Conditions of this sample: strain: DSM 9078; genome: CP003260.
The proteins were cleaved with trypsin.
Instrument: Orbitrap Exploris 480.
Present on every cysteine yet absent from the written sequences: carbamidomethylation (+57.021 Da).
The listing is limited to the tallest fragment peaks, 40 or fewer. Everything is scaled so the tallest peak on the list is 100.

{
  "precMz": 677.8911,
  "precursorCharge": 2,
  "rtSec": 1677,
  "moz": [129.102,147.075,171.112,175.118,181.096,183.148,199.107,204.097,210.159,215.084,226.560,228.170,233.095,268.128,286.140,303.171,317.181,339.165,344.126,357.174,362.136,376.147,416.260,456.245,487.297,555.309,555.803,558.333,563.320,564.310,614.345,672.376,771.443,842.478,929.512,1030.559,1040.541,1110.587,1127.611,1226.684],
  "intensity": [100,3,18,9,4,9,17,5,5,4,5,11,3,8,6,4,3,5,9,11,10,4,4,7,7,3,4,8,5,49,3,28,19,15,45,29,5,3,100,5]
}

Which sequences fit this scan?
KVPTSAVNAAIQR
Reliability: 0.99

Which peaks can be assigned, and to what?
1127.611 = y11 | 564.310 = y11++ | 929.512 = y9 | 1030.559 = y10 | 672.376 = y6 | 771.443 = y7 | 171.112 = AV internal | 199.107 = PT internal | 842.478 = y8 | 228.170 = b2 | 357.174 = PTSA internal | 175.118 = y1 | 268.128 = PTS-H2O internal | 558.333 = y5 | 456.245 = PTSAV internal | 487.297 = y4 | 286.140 = PTS internal | 1226.684 = y12 | 210.159 = b2-H2O | 181.096 = PT-H2O internal | 416.260 = y3 | 1110.587 = y11-NH3 | 555.309 = y11-H2O++

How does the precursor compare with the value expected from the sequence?
By calculation the m/z is 677.8937, which means an error of -3.8 ppm.

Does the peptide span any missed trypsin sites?
The missed-cleavage count is 1, with no cut after K1.